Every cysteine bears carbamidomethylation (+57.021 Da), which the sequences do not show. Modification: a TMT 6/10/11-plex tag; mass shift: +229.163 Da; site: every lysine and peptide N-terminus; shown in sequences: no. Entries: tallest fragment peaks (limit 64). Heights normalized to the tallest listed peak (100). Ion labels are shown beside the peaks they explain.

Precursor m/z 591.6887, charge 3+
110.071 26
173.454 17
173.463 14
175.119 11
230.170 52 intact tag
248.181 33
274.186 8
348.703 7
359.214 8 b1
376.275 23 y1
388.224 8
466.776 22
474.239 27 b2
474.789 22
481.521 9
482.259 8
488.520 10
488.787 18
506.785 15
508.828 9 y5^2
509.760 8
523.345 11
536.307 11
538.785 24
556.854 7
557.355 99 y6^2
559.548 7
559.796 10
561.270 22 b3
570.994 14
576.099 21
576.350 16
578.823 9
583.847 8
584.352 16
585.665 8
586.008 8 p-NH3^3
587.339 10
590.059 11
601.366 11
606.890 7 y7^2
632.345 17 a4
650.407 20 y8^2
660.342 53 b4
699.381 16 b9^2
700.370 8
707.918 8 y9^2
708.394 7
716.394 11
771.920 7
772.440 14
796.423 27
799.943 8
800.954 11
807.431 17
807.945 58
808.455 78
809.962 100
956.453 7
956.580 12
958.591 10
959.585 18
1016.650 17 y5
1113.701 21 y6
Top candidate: EDSVPPGKEK
Confidence: fairly high
Molecular formula: C70[13C]12H136N15[15N]3O24
Theoretical neutral mass: 1772.0288 Da
Explained intensity: 33%
Cleavages seen: 6 of 9
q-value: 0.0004
Precursor neutral mass: 1772.044 Da
Order taken from the database: P6-E9

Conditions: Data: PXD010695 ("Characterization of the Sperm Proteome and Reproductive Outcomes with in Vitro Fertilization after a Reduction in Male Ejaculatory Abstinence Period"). This sample is of Homo sapiens origin. Conditions of this sample: material: sperm from semen; clinical group: normal. The peptides come from proteins digested with trypsin. Fragmentation was carried out by HCD, with Orbitrap Fusion as the instrument.